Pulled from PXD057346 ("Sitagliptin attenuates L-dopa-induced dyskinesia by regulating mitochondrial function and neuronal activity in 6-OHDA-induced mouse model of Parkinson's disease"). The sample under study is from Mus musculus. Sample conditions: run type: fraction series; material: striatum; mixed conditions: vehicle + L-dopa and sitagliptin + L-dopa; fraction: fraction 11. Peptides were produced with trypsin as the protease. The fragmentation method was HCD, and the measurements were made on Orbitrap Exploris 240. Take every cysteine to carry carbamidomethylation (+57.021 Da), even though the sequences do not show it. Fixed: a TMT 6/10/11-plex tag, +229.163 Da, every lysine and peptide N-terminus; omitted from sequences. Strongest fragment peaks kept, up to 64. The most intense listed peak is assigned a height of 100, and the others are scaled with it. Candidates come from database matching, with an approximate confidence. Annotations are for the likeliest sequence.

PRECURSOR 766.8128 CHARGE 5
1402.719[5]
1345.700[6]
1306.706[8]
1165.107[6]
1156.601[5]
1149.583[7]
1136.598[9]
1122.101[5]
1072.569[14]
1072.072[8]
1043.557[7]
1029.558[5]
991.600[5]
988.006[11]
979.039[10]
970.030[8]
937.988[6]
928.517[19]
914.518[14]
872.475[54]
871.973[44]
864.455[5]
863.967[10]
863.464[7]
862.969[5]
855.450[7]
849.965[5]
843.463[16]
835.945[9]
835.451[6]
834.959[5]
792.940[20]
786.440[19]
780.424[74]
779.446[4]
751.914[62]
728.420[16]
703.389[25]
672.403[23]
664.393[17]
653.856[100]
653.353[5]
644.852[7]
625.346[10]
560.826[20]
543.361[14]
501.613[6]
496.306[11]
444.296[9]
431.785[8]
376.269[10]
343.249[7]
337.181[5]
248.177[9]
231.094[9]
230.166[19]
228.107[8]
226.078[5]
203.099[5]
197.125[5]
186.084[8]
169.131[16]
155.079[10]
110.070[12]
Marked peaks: 376.269 y1; 431.785 y3(2+); 991.600 y4; 496.306 y4(2+); 560.826 y5(2+); 625.346 y6(2+); 1306.706 y7; 653.856 y7(2+); 703.389 y8(2+); 751.914 y9(2+); 501.613 y9(3+); 780.424 y10(2+); 988.006 y14(2+); 343.249 b1; 444.296 b2; 543.361 b3; 672.403 b4; 786.440 b5; 664.393 b8(2+); 728.420 b9(2+); 792.940 b10(2+); 843.463 b11(2+); 871.973 b12(2+); 928.517 b13(2+); 979.039 b14(2+); 1043.557 b15(2+); 1072.072 b16(2+); 644.852 y7-H2O(2+); 835.451 y11-H2O(2+); 835.945 y11-NH3(2+); 864.455 y12-NH3(2+); 862.969 b12-H2O(2+); 863.464 b12-NH3(2+); 970.030 b14-H2O(2+); 155.079 GP internal; 169.131 PV-CO internal; 186.084 GQ internal; 197.125 PV internal; 203.099 ET-CO internal; 231.094 ET internal; 230.166 cleaved tag; 863.967 b12-NH3(2+) 13C; 872.475 b12(2+) 13C; 1072.569 b16(2+) 13C
Candidates, best first:
1. LTVENSPKQETGITEGQGPVGEEEEKK (99%)
PTMs: only the fixed ones
Molecular formula: C154[13C]16H281N37[15N]4O57
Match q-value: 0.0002
Protein's organism: Mus musculus
Measured neutral mass: 3829.028 Da
Order not fixed by the main ion series: S6-K8, E25-K26